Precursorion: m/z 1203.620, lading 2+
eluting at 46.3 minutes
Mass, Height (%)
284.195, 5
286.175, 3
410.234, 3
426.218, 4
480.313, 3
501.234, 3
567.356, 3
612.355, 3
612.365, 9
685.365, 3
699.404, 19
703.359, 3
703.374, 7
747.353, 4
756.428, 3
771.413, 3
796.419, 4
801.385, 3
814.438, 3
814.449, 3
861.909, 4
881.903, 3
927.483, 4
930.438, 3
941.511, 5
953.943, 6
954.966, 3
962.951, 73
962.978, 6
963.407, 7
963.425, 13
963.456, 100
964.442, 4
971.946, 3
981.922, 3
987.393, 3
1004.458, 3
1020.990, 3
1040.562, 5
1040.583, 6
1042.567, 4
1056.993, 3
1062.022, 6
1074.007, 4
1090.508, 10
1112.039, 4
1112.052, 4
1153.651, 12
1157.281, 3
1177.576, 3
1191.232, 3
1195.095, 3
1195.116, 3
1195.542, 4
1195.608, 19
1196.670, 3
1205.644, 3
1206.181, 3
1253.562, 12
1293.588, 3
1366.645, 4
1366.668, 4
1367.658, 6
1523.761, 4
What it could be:
#1 IAVLTNSGGAGVLYSDNAEEQGLK (90%)
Modifications: none | Source protein: Acetate--CoA ligase [ADP-forming] II subunit alpha (NEF87_005013, A0ABY6HYW5) | Position in protein: 299-322 | Protein's organism: Candidatus Lokiarchaeum | Precursor neutral mass: 2405.225 Da
Annotation: 284.195 (b3) | 480.313 (b5-H2O) | 612.365 (b6) | 699.404 (b7) | 703.359 (y6) | 756.428 (b8) | 796.419 (b9-NH3) | 941.511 (b11) | 954.966 (y19^2) | 1040.583 (b12) | 1062.022 (y21^2) | 1090.508 (y10) | 1153.651 (b13) | 1195.095 (parent-NH3^2) | 1253.562 (y11) | 1366.645 (y12) | 1367.658 (y12+i)

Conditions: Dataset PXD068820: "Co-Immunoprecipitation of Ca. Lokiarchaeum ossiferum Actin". Species of origin: Candidatus Lokiarchaeum ossiferum. The sample: material: formaldehyde-crosslinked cell lysate; treatment: IgG beads (control); extract: immunoprecipitation, on-bead digest. The peptides come from proteins digested with trypsin. Instrument: timsTOF HT.